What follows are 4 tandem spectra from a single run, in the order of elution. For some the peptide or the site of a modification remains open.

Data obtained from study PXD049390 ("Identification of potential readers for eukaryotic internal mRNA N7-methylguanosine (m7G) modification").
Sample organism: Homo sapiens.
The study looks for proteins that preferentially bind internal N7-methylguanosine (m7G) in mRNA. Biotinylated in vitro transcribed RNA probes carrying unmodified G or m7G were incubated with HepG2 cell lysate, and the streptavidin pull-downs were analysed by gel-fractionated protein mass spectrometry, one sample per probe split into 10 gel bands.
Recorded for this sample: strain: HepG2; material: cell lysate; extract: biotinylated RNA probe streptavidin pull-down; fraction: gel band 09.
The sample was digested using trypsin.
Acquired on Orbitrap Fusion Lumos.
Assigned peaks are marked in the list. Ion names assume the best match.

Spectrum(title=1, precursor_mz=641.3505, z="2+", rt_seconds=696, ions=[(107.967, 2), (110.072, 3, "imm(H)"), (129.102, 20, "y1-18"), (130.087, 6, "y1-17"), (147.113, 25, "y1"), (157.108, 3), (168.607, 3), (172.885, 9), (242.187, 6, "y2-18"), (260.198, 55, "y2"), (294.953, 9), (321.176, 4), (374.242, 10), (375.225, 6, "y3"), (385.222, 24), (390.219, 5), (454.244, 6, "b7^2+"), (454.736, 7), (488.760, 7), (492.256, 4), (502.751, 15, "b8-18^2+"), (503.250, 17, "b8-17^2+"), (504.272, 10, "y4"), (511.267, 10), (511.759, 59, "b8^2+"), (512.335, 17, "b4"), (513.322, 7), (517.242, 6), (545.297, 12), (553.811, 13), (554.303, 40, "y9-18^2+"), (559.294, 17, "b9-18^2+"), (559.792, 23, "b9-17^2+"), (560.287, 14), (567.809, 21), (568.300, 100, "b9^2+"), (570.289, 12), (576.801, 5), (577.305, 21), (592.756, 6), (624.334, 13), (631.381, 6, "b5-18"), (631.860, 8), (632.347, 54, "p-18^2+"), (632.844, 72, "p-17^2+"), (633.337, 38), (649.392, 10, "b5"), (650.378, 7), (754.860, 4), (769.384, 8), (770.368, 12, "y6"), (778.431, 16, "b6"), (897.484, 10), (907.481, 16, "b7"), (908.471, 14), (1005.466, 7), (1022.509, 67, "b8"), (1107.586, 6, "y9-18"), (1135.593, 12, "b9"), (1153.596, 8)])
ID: RLNKHEEN(deam)LK
Match probability: 0.98
Backbone bonds with an ion: 6 of 9 | Protein: Large ribosomal subunit protein uL29 (RPL35, P42766) | Measured neutral mass: 1280.686 Da | Stretches of unproven order: R1-K4

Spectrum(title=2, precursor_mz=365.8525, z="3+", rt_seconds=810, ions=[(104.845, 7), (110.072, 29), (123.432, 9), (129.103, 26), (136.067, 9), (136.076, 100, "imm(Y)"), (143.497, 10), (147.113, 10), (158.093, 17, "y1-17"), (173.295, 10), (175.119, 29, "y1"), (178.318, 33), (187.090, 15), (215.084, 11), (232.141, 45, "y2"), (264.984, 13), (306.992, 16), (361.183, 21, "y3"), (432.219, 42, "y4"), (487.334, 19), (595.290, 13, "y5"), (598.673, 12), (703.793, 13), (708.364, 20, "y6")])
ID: GKDSLYAQ(deam)GR
Match probability: 0.98
Backbone bonds with an ion: 6 of 9 | Protein: Ribosomal protein eL42-like (RPL36AL, Q969Q0) | Measured neutral mass: 1094.536 Da | Stretches of unproven order: G1-S4

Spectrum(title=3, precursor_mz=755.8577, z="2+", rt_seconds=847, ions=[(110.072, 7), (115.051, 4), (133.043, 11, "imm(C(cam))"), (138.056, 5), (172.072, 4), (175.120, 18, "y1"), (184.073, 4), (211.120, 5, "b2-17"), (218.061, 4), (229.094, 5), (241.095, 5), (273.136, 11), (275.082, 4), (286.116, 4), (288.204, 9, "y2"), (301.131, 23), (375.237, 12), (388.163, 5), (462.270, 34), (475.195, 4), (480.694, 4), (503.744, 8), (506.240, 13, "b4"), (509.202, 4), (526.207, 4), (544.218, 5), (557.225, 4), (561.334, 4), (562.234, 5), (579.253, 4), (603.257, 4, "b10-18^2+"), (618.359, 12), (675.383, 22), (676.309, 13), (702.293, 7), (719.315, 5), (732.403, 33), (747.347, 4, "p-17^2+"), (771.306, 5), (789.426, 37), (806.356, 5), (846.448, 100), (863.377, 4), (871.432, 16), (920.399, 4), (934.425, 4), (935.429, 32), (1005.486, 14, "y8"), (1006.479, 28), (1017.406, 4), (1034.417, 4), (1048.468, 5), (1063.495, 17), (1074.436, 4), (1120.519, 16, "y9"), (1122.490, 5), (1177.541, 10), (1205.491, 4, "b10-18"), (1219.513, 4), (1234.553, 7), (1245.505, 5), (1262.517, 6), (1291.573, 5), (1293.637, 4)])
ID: ARYN(deam)AQC(cam)QETIR
Match probability: 0.65
Could also be: ARYNAQ(deam)C(cam)QETIR 0.05
The site of the modification is ambiguous.
Measured neutral mass: 1509.701 Da

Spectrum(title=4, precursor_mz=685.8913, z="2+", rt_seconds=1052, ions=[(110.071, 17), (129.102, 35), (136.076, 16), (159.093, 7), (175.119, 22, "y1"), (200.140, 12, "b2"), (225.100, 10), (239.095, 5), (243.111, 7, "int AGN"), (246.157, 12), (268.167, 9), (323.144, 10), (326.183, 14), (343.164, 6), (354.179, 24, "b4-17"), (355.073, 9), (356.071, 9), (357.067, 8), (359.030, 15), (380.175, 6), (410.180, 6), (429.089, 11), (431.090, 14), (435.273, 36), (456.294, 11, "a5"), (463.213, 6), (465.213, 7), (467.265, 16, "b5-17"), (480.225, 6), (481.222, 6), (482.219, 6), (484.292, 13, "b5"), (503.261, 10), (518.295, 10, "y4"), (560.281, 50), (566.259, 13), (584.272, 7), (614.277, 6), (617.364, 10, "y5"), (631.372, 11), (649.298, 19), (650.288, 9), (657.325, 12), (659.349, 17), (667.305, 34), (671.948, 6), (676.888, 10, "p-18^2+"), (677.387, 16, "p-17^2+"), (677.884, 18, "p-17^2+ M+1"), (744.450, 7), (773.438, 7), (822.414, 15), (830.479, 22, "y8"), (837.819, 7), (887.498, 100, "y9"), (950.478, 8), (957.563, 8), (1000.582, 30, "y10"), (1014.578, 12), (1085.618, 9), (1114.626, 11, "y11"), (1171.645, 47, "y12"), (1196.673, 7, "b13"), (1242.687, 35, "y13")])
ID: KAGNLGGGVVTIER
Match probability: 0.99
Backbone bonds with an ion: 9 of 13 | Protein: Large ribosomal subunit protein eL22 (RPL22, P35268) | Measured neutral mass: 1369.768 Da | Stretches of unproven order: G7-V9, T11-E13